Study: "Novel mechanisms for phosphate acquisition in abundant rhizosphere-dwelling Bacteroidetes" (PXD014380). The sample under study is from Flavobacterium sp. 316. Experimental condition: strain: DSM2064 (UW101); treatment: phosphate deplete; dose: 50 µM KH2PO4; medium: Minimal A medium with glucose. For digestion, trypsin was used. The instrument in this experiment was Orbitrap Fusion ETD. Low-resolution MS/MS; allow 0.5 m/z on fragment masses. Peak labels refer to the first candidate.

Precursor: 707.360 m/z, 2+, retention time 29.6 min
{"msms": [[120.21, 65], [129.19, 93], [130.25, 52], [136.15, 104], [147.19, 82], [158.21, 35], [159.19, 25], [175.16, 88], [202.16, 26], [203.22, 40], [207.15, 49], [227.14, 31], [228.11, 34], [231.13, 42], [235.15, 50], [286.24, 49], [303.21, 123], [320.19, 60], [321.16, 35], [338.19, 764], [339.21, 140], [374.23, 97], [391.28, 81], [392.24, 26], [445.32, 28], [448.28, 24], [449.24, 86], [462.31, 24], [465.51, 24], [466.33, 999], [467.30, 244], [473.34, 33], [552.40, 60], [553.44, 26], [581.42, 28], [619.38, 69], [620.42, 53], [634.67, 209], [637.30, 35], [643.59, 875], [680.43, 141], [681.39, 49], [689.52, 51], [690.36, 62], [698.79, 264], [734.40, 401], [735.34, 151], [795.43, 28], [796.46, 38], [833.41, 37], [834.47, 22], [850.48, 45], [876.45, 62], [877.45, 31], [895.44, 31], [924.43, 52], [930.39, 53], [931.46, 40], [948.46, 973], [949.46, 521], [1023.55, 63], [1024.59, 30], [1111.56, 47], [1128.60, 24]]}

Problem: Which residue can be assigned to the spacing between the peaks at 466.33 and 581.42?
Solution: With a residue mass of 115.03, aspartate (D) matches the gap of 115.09.

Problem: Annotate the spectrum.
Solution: {"466.33": "y3", "948.46": "b8", "949.46": "b8 isotope", "734.40": "b6", "467.30": "y3 isotope", "634.67": "b10 2+", "735.34": "b6 isotope", "680.43": "y5", "303.21": "y2", "136.15": "Imm-Y", "374.23": "b3-NH3", "129.19": "y1-H2O", "449.24": "y3-NH3", "147.19": "y1", "391.28": "b3", "619.38": "b5", "1023.55": "y8", "930.39": "b8-H2O", "924.43": "y7", "235.15": "b2", "286.24": "y2-NH3", "681.39": "y5 isotope", "207.15": "a2", "1111.56": "b9", "833.41": "b7", "473.34": "b4-NH3", "1024.59": "y8 isotope", "581.42": "y4", "795.43": "y6", "392.24": "b3 isotope", "462.31": "a4", "448.28": "y3-H2O", "834.47": "b7 isotope"}

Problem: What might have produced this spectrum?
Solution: FSRVEDVDYRK
Chance of being right: 0.99

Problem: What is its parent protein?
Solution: Lipoprotein (NU08_3932, A0A444VUB9, Flavobacterium anhuiense), residues 292 to 302 (other genes whose proteins hold it: 2).

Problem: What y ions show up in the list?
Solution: y1, y2, y3, y4, y5, y6, y7 and y8.

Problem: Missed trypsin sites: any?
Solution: Uncut after R3 and R10; total 2.